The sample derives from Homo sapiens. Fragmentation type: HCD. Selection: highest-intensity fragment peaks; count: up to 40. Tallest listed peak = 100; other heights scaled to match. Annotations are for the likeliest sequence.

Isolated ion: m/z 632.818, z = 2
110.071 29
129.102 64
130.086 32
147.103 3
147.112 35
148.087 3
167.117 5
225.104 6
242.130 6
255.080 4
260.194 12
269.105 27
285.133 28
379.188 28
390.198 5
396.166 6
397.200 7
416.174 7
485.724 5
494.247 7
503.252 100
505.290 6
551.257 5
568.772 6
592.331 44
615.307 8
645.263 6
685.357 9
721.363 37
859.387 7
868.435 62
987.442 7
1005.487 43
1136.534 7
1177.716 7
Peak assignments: 110.071 imm(H), 129.102 y1-H2O, 130.086 y1-NH3, 147.112 y1, 242.130 b2-H2O, 260.194 y2, 269.105 int. MH, 285.133 int. HF, 379.188 b3-H2O, 397.200 b3, 416.174 int. MHF, 494.247 y9-H2O^2+, 503.252 y9^2+, 505.290 y5, 551.257 b10-NH3^2+, 568.772 y10^2+, 592.331 y6, 721.363 y7, 868.435 y8, 987.442 b9-H2O, 1005.487 y9, 1136.534 y10
Assignment: KMHFESGSTLK
ID confidence: confident, 99%
Chemical formula: C55H89N15O17S
Theoretical neutral mass: 1263.6282 Da
Organism: Homo sapiens